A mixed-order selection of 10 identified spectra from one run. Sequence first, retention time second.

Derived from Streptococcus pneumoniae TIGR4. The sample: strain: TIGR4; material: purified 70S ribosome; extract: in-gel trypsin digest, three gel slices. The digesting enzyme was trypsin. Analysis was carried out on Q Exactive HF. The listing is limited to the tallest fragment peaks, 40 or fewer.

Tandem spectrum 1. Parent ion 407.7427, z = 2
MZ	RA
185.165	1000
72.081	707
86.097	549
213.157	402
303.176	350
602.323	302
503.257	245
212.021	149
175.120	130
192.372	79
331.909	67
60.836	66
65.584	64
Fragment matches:
y1+ 175.120
y2+ 303.176
y4+ 503.257
y5+ 602.323
b2+ 213.157
a2+ 185.165
V immonium 72.081
L/I immonium 86.097
Best candidate: VLVAEQR - high, 98%
Retention time: 21.3 min

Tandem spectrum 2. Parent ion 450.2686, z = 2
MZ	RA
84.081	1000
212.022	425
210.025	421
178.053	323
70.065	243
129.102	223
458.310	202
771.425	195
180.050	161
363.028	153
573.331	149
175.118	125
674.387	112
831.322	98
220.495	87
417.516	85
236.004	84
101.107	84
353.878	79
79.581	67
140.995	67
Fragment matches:
y1+ 175.118
y4+ 458.310
y5+ 573.331
y6+ 674.387
y7+ 771.425
a1+ 101.107
P immonium 70.065
K-NH3 immonium 84.081
Best candidate: KPTDAIVR - high, 99%
Retention time: 21.0 min

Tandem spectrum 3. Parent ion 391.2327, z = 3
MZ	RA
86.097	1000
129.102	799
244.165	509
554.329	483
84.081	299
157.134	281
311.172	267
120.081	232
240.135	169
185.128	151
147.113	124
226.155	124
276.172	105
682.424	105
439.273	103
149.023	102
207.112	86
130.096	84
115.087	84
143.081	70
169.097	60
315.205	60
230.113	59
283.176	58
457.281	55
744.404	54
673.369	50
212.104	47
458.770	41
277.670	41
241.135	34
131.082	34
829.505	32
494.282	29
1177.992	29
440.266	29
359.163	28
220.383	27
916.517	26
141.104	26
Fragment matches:
y1+ 147.113
y2+ 244.165
y3+ 315.205
y5+ 457.281
y6+ 554.329
y6++ 277.670
y7+ 682.424
y8+ 829.505
y9+ 916.517
y9++ 458.770
y10++ 494.282
b2+ 185.128
y1-H2O+ 129.102
y2-H2O+ 226.155
a2+ 157.134
int AA-CO 115.087
int AA 143.081
int PA 169.097
int AAS-H2O 212.104
int AAS 230.113
int PAA 240.135
int FK 276.172
int PAAA 311.172
K-NH3 immonium 84.081
L/I immonium 86.097
F immonium 120.081
Best candidate: IAASFKPAAAPK - high, 99%
Retention time: 41.9 min

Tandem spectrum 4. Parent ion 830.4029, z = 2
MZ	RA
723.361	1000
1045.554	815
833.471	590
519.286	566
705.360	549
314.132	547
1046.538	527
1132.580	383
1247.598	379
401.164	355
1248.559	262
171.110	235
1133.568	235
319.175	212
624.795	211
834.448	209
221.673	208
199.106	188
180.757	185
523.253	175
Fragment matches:
y3+ 319.175
y5+ 519.286
y6+ 705.360
y7+ 833.471
y9+ 1045.554
y10+ 1132.580
y11+ 1247.598
y13++ 723.361
Best candidate: VDPTDSPDKWTVSGR - high, 99%
Retention time: 49.4 min

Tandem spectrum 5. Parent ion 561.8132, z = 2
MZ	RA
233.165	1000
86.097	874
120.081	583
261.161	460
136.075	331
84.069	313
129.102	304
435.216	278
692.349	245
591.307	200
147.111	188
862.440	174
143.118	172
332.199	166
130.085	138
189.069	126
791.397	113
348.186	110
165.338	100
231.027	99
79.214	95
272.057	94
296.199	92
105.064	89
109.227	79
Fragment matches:
y1+ 147.111
y4+ 348.186
y5+ 435.216
y7+ 591.307
y8+ 692.349
b2+ 261.161
b3+ 332.199
y1-H2O+ 129.102
y1-NH3+ 130.085
a2+ 233.165
L/I immonium 86.097
F immonium 120.081
Best candidate: FIAVTGVSGSGK - high, 99%
Retention time: 48.5 min

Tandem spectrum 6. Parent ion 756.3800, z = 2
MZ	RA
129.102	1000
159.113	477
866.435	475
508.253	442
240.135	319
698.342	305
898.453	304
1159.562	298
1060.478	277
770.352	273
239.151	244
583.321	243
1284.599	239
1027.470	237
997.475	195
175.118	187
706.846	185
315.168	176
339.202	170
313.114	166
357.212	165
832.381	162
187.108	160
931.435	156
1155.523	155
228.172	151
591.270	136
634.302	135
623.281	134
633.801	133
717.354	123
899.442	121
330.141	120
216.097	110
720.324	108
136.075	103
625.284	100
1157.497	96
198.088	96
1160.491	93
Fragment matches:
y1+ 175.118
y4+ 508.253
y5+ 623.281
y6+ 770.352
y7+ 898.453
y8+ 1027.470
y9+ 1155.523
y10+ 1284.599
y11++ 706.846
b2+ 228.172
b3+ 357.212
y10-H2O++ 633.801
y11-NH3++ 698.342
b3-H2O+ 339.202
y10-H2O++ isotope 634.302
Best candidate: VKEQEKFDTMTR - high, 99%
Retention time: 39.1 min

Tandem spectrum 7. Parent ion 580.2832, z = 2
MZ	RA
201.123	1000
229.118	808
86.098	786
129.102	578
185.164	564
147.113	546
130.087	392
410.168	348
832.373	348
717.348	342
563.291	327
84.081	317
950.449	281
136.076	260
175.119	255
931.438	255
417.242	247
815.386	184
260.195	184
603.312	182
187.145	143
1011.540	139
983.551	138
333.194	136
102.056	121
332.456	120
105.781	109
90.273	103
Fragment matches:
y1+ 175.119
y3+ 417.242
y5+ 603.312
y6+ 717.348
y7+ 832.373
y8+ 931.438
b2+ 229.118
a2+ 201.123
L/I immonium 86.098
E immonium 102.056
Best candidate: VEVDNADIER - high, 99%
Retention time: 39.3 min

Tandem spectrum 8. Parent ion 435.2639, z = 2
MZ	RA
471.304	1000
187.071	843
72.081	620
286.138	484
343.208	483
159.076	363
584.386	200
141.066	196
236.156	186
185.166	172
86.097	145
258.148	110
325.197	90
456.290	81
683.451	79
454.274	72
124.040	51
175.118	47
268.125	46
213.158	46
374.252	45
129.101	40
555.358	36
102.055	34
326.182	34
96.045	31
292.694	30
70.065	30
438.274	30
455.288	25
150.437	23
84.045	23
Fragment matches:
y3+ 374.252
y4+ 471.304
y4++ 236.156
y5+ 584.386
y5++ 292.694
y6+ 683.451
b2+ 187.071
b3+ 286.138
y1-H2O+ 129.101
y4-NH3+ 454.274
b3-H2O+ 268.125
a2+ 159.076
a3+ 258.148
int VL-CO 185.166
int VL 213.158
int PAR 325.197
P immonium 70.065
V immonium 72.081
E-H2O immonium 84.045
L/I immonium 86.097
E immonium 102.055
Best candidate: GEVLPARK - high, 99%
Retention time: 20.3 min

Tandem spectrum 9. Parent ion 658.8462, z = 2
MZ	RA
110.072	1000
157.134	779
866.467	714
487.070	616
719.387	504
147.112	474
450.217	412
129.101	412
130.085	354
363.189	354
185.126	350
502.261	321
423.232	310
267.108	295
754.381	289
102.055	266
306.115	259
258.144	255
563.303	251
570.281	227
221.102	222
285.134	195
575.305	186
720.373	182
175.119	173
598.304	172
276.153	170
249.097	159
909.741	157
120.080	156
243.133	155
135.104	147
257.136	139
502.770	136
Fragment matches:
y1+ 147.112
y2+ 276.153
y3+ 363.189
y4+ 450.217
y5+ 563.303
y7+ 719.387
y8+ 866.467
y9++ 502.261
b2+ 185.126
b5+ 598.304
b7+ 754.381
y1-H2O+ 129.101
y1-NH3+ 130.085
y2-H2O+ 258.144
a2+ 157.134
int LE 243.133
int EH-H2O 249.097
int HF-CO 257.136
int EH 267.108
int HF 285.134
E immonium 102.055
H immonium 110.072
F immonium 120.080
Best candidate: ALEHFGVLSSEK - high, 99%
Retention time: 55.0 min

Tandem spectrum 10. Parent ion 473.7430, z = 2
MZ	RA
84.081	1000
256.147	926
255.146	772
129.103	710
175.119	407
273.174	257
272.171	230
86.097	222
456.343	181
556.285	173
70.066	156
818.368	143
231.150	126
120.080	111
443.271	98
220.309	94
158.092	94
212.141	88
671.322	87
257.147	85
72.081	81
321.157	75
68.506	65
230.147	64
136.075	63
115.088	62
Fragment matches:
y1+ 175.119
y4+ 556.285
y5+ 671.322
y6+ 818.368
y1-NH3+ 158.092
y2-NH3+ 321.157
K-NH3 immonium 84.081
F immonium 120.080
Y immonium 136.075
Best candidate: KFDFAYR - high, 99%
Retention time: 52.7 min